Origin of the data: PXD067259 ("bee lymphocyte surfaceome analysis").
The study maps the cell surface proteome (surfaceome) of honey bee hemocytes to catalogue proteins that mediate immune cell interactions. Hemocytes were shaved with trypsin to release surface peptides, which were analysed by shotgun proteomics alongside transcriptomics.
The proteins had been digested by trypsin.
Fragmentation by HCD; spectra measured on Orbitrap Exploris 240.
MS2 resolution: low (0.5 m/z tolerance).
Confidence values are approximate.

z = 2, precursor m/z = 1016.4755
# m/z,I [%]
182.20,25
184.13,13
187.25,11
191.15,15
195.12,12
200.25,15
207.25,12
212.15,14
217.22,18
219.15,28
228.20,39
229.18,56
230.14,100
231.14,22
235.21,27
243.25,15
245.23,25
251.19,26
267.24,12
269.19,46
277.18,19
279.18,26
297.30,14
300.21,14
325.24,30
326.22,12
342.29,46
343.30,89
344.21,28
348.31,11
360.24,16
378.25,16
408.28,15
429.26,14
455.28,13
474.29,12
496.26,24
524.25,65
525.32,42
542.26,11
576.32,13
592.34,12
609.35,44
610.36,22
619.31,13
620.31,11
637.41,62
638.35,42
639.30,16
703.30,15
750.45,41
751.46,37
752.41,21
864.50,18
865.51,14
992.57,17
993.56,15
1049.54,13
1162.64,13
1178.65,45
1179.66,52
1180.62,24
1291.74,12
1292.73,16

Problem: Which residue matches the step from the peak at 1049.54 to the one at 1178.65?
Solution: Gap of 129.11 observed, consistent with residue mass 129.04 for glutamate (E).

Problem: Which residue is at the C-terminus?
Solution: Tyrosine, symbol Y.

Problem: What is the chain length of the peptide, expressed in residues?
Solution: 18 residues.

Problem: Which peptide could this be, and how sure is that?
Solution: SDSPHIINQGEINNLMSY (prob. 99%)

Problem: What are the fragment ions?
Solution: 182.20 is y1, 251.19 is y2-H2O, 269.19 is y2, 496.26 is a5, 524.25 is b5, 609.35 is a6 or y5-H2O, 619.31 is b6-H2O, 637.41 is b6, 750.45 is b7, 864.50 is b8, 992.57 is b9, 1049.54 is b10, 1178.65 is b11, 1291.74 is b12

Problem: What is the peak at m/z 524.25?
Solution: The peak at m/z 524.25 is the ion b5, which here means the first 5 residues (SDSPH), charge 1+.

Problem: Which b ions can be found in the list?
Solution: b5, b6, b7, b8, b9, b10, b11 and b12.

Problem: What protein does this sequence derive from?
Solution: Heat shock protein 75 kDa, mitochondrial (LOC550968, A0A7M7RA97), residues 557 to 574.

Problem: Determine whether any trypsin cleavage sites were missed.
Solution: It has none.